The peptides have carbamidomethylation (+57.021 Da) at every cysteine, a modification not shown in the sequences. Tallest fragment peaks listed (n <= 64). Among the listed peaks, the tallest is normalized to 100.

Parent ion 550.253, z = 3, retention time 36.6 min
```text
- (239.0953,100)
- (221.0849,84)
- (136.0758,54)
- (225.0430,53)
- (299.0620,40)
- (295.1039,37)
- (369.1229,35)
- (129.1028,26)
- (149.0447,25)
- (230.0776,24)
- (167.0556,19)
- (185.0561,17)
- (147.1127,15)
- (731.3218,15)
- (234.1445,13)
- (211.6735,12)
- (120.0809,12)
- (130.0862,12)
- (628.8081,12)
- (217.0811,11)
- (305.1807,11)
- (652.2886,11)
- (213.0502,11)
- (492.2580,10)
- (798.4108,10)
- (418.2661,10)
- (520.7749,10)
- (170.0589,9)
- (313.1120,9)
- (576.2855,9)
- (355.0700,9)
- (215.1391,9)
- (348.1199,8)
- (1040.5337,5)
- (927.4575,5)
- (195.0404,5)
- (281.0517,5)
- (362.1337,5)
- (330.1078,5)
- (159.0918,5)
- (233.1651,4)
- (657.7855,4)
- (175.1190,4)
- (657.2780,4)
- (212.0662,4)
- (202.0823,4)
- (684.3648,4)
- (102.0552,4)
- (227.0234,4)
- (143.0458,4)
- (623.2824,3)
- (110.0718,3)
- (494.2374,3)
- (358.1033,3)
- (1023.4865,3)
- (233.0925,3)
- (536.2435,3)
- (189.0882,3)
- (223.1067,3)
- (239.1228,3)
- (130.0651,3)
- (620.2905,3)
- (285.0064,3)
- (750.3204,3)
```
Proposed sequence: DNYSELENHEIASK
Probability correct: 0.99
PTMs: none; Calculated mass: 1647.7376 Da; Explained intensity: 29%; Protein: Sporulation protein (CD630_27170, Q183F0); Organism: Clostridioides difficile; Order not shown by the fragments: D1-N2, S4-E5, H9-E10
Matched peaks: 136.08 -> Imm-Y; 129.10 -> y1-H2O+; 230.08 -> b2+; 147.11 -> y1+; 234.14 -> y2+; 130.09 -> y1-NH3+; 628.81 -> y11++; 305.18 -> y3+; 213.05 -> b2-NH3+; 798.41 -> y7+; 418.27 -> y4+; 520.77 -> y9++; 576.29 -> y10-H2O++; 1040.53 -> y9+; 927.46 -> y8+; 212.07 -> b2-H2O+; 202.08 -> a2+; 684.36 -> y6+; 102.06 -> Imm-E; 110.07 -> Imm-H; 494.24 -> internal LENH; 620.29 -> y11-NH3++

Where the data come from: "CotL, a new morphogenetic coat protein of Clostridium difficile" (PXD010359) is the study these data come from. Derived from Clostridioides difficile 630. Conditions of this sample: strain: 630; material: spores; extract: total spore proteins, urea 8 M. The peptides result from digestion with trypsin. The fragmentation method was HCD, and the measurements were made on Q Exactive HF.